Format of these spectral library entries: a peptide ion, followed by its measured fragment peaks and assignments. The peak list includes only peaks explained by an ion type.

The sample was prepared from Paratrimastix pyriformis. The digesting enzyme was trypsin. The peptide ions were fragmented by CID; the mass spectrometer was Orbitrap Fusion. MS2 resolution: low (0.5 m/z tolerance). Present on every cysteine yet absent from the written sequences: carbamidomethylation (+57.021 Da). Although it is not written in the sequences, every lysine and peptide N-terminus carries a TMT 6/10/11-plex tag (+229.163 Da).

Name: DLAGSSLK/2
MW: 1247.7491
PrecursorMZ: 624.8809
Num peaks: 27
345.3 90 b1
376.3 54 y1
377.3 3 y1 isotope
430.3 23 a2
458.3 70 b2
489.4 21 y2
501.3 10 a3
529.3 75 b3
530.5 3 b3 isotope
576.3 35 y3
577.3 3 y3 isotope
586.3 23 b4
615.9 77 precursor-H2O++
655.4 4 b5-H2O
663.4 24 y4
673.4 25 b5
702.4 3 y5-H2O
720.5 100 y5
742.5 10 b6-H2O
760.5 23 b6
773.5 3 y6-H2O
791.5 97 y6
792.6 7 y6 isotope
845.5 5 a7
855.5 14 b7-H2O
873.6 24 b7
904.7 72 y7
Chance of being right: 99%

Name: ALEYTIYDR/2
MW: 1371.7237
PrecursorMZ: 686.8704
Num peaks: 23
273.3 11 a1
301.3 19 b1
386.4 6 a2
414.3 15 b2
436.2 14 y3-NH3
515.4 5 a3
543.3 48 b3
544.4 6 b3 isotope
549.3 5 y4-NH3
566.3 5 y4
667.2 7 y5
677.8 57 precursor-H2O++
706.3 11 b4
789.4 14 b5-H2O
807.4 29 b5
830.3 42 y6
892.6 5 a6
902.6 18 b6-H2O
920.5 32 b6
959.4 23 y7
1072.7 29 y8
1083.7 13 b7
1198.8 100 b8
Chance of being right: 99%

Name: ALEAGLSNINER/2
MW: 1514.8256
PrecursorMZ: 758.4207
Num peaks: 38
273.3 13 a1
301.3 38 b1
304.3 4 y2
386.3 9 a2
401.2 9 y3-NH3
414.3 33 b2
418.3 5 y3
515.3 10 a3
531.1 10 y4
543.3 86 b3
544.2 7 b3 isotope
586.3 4 a4
614.3 40 b4
628.3 7 y5-NH3
645.3 9 y5
671.4 53 b5
672.5 3 b5 isotope
732.3 30 y6
749.6 100 precursor-H2O++
784.5 34 b6
845.5 14 y7
853.6 6 b7-H2O
871.6 18 b7
885.4 4 y8-NH3
902.5 50 y8
903.7 4 y8 isotope
957.5 4 a8
967.5 9 b8-H2O
973.7 93 y9
985.7 36 b8
1084.6 7 y10-H2O
1098.8 28 b9
1102.8 59 y10
1212.7 7 b10
1215.8 52 y11
1216.9 6 y11 isotope
1341.9 29 b11
1342.9 5 b11 isotope
Chance of being right: 99%

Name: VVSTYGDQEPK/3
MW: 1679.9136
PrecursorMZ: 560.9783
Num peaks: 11
237.2 16 y2++
376.3 18 y1
428.2 11 b2
473.3 98 y2
474.2 10 y2 isotope
595.9 8 b9-H2O++
602.4 11 y3
604.7 100 b9++
616.2 10 b4
779.4 14 b5
951.5 7 b7
Chance of being right: 99%

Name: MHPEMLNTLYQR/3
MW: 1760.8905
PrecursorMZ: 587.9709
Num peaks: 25
361.3 7 b1
362.7 60 b4++
428.2 70 b5++
466.3 28 y3
484.7 37 b6++
498.2 100 b2
499.3 6 b2 isotope
541.8 38 b7++
579.3 18 y4
580.3 3 y4 isotope
582.1 46 precursor-H2O+++
623.9 18 y10-H2O++
632.8 90 y10++
639.9 8 b9-H2O++
648.8 8 b9++
680.3 22 y5
681.3 5 y5 isotope
724.3 5 b4
730.5 4 b10++
794.4 40 y6 or b11++
855.5 5 b5
907.5 20 y7
968.6 3 b6
1021.5 5 y8-NH3
1038.6 23 y8
Chance of being right: 99%

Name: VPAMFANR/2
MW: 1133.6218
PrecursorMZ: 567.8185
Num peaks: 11
175.2 2 y1
301.4 21 a1
329.3 34 b1
497.4 2 b3
559.2 16 precursor-H2O++
628.3 8 b4
775.5 6 b5
789.4 3 y7-NH3
806.5 100 y7
846.6 5 b6
960.7 6 b7
Chance of being right: 99%